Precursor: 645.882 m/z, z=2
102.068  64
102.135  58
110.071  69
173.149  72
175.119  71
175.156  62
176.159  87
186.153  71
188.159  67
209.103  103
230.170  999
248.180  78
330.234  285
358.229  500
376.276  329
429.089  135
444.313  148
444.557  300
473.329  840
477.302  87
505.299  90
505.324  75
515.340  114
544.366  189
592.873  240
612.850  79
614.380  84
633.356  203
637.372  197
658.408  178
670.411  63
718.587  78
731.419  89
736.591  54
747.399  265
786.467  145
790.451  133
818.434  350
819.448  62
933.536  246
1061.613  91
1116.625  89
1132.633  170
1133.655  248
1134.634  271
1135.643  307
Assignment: [TMT6plex]-QFQNAPK[TMT6plex]
ID confidence: almost certain
Species: Rattus norvegicus | Residues whose order the peaks leave open: none
Marked peaks:
376.276,y1 +K[TMT6plex]
473.329,y2 +P
544.366,y3 +A
658.408,y4 +N
786.467,y5 +Q
933.536,y6 +F
358.229,b1 +[TMT6plex]-Q
505.299,b2 +F
633.356,b3 +Q
747.399,b4 +N
818.434,b5 +A
330.234,a1
477.302,a2
637.372,p-NH3(2+)
230.170,tag ion

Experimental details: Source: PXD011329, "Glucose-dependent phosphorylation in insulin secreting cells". Sample: Rattus norvegicus. Sample conditions: strain: INS-1E; material: cell lysate; medium: Krebs-Ringer bicarbonate HEPES buffer; multiplexed conditions: high glucose 16.7 mM and low glucose 2.5 mM at 5, 30 and 60 min. Protease: trypsin. Measured on LTQ Orbitrap Elite.